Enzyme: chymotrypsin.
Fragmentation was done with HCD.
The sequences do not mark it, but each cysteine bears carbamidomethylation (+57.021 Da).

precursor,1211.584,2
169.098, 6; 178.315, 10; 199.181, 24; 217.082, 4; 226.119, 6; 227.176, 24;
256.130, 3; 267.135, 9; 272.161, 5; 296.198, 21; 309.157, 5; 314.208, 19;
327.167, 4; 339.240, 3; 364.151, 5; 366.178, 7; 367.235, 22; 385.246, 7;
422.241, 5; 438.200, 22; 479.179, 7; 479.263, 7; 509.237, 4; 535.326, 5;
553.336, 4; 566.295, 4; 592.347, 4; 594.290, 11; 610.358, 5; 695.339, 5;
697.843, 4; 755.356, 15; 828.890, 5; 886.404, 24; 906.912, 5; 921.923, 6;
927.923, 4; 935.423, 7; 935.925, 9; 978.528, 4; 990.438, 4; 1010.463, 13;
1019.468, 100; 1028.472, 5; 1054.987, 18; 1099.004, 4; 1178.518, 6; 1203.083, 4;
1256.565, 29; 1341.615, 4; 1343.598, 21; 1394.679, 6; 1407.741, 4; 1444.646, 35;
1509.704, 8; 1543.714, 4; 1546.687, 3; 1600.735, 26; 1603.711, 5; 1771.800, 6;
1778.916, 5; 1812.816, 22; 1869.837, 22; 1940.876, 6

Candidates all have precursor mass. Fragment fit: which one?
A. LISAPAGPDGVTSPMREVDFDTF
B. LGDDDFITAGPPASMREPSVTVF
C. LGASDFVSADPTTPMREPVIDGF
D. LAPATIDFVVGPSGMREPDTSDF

A, i.e. LISAPAGPDGVTSPMREVDFDTF.

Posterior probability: 0.99
Assigned peaks: 169.098 [int AP]; 199.181 [a2]; 217.082 [int DT]; 226.119 [int PAG]; 227.176 [b2]; 256.130 [int SAP]; 267.135 [y2]; 272.161 [int ISA]; 296.198 [b3-H2O]; 314.208 [b3]; 327.167 [int SAPA]; 364.151 [y3-H2O]; 367.235 [b4-H2O]; 385.246 [b4]; 438.200 [int PAGPD]; 479.179 [int DFDT]; 535.326 [b6-H2O]; 553.336 [b6]; 592.347 [b7-H2O]; 610.358 [b7]; 906.912 [y16++]; 935.423 [y17++]; 935.925 [y17++ iso1]; 978.528 [b11]; 1010.463 [y8-H2O]; 1019.468 [y19++]; 1028.472 [y8]; 1054.987 [y20++]; 1203.083 [prec-NH3++]; 1256.565 [y10]; 1343.598 [y11]; 1444.646 [y12]; 1543.714 [y13]; 1600.735 [y14]; 1778.916 [b18]; 1812.816 [y16]; 1869.837 [y17]; 1940.876 [y18]